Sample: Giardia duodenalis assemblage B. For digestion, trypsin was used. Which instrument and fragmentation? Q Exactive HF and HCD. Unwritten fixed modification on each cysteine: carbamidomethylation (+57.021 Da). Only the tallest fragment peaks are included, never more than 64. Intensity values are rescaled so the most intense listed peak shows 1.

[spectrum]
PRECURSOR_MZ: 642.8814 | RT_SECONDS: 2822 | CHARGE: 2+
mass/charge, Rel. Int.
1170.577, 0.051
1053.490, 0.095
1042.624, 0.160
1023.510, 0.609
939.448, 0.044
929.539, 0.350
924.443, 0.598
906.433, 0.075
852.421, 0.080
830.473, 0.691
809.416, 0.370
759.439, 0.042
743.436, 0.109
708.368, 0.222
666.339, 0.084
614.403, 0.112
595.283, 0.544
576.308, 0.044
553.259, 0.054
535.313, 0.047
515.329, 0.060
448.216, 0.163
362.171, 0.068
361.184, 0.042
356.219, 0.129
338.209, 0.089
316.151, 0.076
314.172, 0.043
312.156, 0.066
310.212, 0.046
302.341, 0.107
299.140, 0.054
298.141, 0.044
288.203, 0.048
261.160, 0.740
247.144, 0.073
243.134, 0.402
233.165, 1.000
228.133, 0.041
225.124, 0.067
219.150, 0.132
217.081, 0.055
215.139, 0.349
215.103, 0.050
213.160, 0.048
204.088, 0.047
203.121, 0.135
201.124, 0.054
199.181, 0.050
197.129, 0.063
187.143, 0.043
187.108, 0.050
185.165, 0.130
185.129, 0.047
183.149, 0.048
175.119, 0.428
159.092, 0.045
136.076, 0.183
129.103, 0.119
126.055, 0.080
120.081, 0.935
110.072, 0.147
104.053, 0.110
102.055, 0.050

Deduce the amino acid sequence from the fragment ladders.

Precursor: m/z 642.8814; charge: 2+; neutral mass: 1283.748 Da.

y ladder, read from the C-terminal end, beginning with water plus a proton (19.018):
y1 175.119: +156.101 = R
y2 288.203: +113.084 = L/I
y4 515.329: +227.126 = tentatively A + R, or L/I + N, or Q + V, order unknown
y5 614.403: +99.074 = V
y6 743.436: +129.033 = E
y7 830.473: +87.037 = S
y8 929.539: +99.066 = V
y9 1042.624: +113.085 = L/I
The gap from the last y ion to the whole peptide (MH+) is 242.13, which corresponds to tentatively E + L/I, or K + N, order unknown

From the N-terminus, the b series, with one proton (1.007) as its origin:
b2 243.134: +242.127 = tentatively E + L/I, or K + N, order unknown
b3 356.219: +113.085 = L/I

These singly charged ions give only part of the sequence: <242.127>LVSEV<227.126>LR. L stands for leucine or isoleucine, which have the same mass.

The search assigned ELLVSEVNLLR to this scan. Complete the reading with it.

The gap of 242.127 is EL, calculated 242.127.
The gap of 227.126 is NL, calculated 227.127.
Whole peptide: calculated 1283.745 Da, measured 1283.748.

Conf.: 99%
Labelled peaks: a(1) 102.055, y(1) 175.119, a(2) 215.139, b(2)-H2O 225.124, b(2) 243.134, y(2) 288.203, internal VSE-H2O 298.141, internal VSE 316.151, b(3)-H2O 338.209, b(3) 356.219, y(4) 515.329, y(5) 614.403, y(6) 743.436, y(7) 830.473, y(8) 929.539, y(9) 1042.624
Looks chimeric with: LFVDTIFSADR (2+), giving b(2) 261.160, y(3) 361.184, y(4) 448.216, y(5) 595.283, y(6) 708.368, y(7) 809.416, y(8) 924.443, y(9) 1023.510, y(10) 1170.577